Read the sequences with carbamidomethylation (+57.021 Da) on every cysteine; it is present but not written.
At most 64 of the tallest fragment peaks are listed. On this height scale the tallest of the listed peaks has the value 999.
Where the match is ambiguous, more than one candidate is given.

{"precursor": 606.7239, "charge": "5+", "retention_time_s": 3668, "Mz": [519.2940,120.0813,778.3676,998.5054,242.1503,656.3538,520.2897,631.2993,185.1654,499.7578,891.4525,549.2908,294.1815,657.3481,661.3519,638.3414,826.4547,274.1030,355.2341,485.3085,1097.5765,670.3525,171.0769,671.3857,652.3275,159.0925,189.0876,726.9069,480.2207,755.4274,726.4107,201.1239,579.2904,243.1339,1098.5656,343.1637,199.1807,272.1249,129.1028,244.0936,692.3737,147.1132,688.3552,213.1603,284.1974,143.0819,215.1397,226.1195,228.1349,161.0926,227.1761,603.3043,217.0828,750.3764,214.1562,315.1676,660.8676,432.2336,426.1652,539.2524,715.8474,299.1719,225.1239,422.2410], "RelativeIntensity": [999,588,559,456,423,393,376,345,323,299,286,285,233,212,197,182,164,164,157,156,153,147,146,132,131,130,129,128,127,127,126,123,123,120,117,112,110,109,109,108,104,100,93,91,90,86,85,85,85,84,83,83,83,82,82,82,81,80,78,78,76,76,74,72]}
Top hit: MRQSGAFLSTSEGLILQLVGDAVHPQFK, 0.90
Modifications: none
Formula: C135H217N37O40S
Monoisotopic mass: 3028.5804 Da
Precursor mass error: +0.9 ppm
Explained intensity: 73%
Protein's organism: Homo sapiens
Precursor neutral mass: 3028.583 Da
Order not fixed by the main ion series: M1-A6, S9-I15, L16-L18, G20-D21
Annotated peaks:
147.11: y(1)
294.18: y(2)
422.24: y(3)
519.29: y(4)
656.35: y(5)
755.43: y(6)
826.45: y(7)
998.51: y(9)
499.76: y(9)^2
1097.58: y(10)
549.29: y(10)^2
726.41: y(13)^2
631.30: b(6)
778.37: b(7)
891.45: b(8)
129.10: y(1)-H2O
661.35: y(12)-NH3^2
272.12: b(5)-NH3^2
603.30: a(6)
750.38: a(7)
161.09: int ST-CO
171.08: int ST-H2O
185.17: int LV-CO
189.09: int ST
199.18: int LI-CO
201.12: int LS
213.16: int LV
214.16: int LQ-CO
217.08: int SE
226.12: int PQ
227.18: int LI
242.15: int LQ
244.09: int GDA
274.10: int SEG
284.20: int GLI
343.16: int VGDA
355.23: int ILQ
120.08: imm F
726.91: y(13)^2+i

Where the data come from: In terms of species, the sample is from Homo sapiens. Protease: trypsin. Fragmentation was done with HCD.